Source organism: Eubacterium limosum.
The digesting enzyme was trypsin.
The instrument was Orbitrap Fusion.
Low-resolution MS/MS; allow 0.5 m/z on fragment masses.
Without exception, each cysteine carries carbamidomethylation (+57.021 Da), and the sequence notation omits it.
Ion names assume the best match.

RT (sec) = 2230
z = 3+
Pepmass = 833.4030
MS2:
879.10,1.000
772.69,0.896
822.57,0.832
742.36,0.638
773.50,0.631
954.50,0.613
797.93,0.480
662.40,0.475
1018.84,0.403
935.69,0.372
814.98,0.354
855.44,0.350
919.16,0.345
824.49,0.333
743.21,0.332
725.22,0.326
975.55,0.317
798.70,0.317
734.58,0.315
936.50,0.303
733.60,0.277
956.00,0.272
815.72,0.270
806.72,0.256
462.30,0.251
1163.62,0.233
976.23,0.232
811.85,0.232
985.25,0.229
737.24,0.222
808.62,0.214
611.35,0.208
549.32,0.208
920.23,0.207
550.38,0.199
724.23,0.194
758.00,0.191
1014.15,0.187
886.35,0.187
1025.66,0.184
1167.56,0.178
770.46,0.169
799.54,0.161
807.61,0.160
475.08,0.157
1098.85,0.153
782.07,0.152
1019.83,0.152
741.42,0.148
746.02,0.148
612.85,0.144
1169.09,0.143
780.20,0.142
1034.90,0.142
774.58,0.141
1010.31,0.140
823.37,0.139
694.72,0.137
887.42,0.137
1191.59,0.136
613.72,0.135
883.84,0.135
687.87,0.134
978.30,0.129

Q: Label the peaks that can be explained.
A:
y4 462.30
y5 549.32
y6 662.40
b8 742.36
b8 isotope 743.21
y14++ 772.69
y15++ 822.57
b9 855.44
y16++ 879.10
b17++ 883.84
b18++ 919.16
y17++ 935.69
b10 954.50
b19++ 975.55
b20++ 1018.84
y11 or y22++ 1163.62
b23-H2O++ 1167.56

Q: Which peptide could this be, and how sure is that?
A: TAEGQAALIVSFM(ox)EDDAALSDSIK
Est. probability: 0.99

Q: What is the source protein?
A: MFS transporter (B2M23_17645, A0AAC9QWU7), residues 172 to 195.

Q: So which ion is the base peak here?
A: m/z 879.10 = y16++; the last 16 residues (IVSFMEDDAALSDSIK), charge 2+.

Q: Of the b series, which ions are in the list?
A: b8, b9, b10, b17, b18, b19 and b20.